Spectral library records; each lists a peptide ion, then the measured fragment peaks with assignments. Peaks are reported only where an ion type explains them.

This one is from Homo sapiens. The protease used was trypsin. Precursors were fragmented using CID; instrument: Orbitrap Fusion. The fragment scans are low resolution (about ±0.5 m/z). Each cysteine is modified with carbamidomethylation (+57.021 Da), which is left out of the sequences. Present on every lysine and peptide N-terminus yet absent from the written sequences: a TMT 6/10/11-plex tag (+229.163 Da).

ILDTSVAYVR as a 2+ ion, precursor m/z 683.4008
[672.27,100](b4)  [571.38,89](b3)
[795.30,72](y7)  [343.32,30](b1)
[456.32,13](b2)  [759.27,10](b5)
Probability correct: 99%

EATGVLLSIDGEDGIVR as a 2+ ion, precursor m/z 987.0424
[745.36,100](y7)  [444.31,65](y4)
[1228.47,57](b10)  [687.37,42](b5)
[913.32,41](b7)  [800.35,41](b6)
[1060.21,26](y10)  [1286.47,24](y12)
[588.37,24](b4)  [1529.84,19](b13)
[445.31,19](y4 13C)  [1173.34,17](y11)
[531.30,12](b3)  [973.32,12](y9)
[359.19,12](b1)  [430.27,11](b2)
[860.17,11](y8)  [559.32,10](y5)
[589.43,10](b4 13C)  [1442.69,7](y14)
[1386.70,6](a12)  [487.36,6](y9^2)
[1543.95,6](y15)  [1385.62,6](y13)
[1414.71,5](b12)  [532.31,5](b3 13C)
Probability correct: 99%